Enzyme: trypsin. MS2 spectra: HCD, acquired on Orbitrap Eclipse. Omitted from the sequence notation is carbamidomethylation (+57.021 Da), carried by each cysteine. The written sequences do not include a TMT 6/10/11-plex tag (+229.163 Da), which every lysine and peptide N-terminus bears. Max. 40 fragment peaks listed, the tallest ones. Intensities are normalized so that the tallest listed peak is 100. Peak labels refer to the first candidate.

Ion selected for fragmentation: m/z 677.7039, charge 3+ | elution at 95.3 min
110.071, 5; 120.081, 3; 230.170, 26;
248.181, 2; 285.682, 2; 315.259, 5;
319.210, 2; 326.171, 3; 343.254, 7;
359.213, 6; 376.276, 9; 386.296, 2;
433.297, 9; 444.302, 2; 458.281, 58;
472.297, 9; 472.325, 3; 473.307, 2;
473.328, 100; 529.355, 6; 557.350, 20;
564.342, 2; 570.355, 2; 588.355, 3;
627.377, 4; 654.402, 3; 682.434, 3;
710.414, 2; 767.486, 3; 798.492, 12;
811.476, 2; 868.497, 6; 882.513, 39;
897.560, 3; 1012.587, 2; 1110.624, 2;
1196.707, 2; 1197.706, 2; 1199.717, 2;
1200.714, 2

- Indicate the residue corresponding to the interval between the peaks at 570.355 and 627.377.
  A residue mass of 57.021, that of glycine (G), matches the observed gap of 57.022.

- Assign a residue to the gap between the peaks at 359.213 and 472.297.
  The spacing comes out at 113.084. That corresponds to leucine or isoleucine (L/I), residue mass 113.084.

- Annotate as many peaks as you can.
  {"376.276": "y1", "433.297": "y2", "570.355": "y3", "285.682": "y3++", "627.377": "y4", "359.213": "b1", "472.297": "b2", "682.434": "b4", "811.476": "b5", "868.497": "b6", "1110.624": "b8", "710.414": "y5-CH4SO", "444.302": "a2", "110.071": "H immonium", "120.081": "F immonium", "230.170": "whole tag"}

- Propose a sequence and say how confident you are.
  1) EIPIEGLEFM[Oxidation]GHGK [0.99]

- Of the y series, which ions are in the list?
  y1, y2, y3 and y4.

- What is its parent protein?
  TP53-regulated inhibitor of apoptosis 1 (Triap1, Q9D8Z2), residues 56 to 69.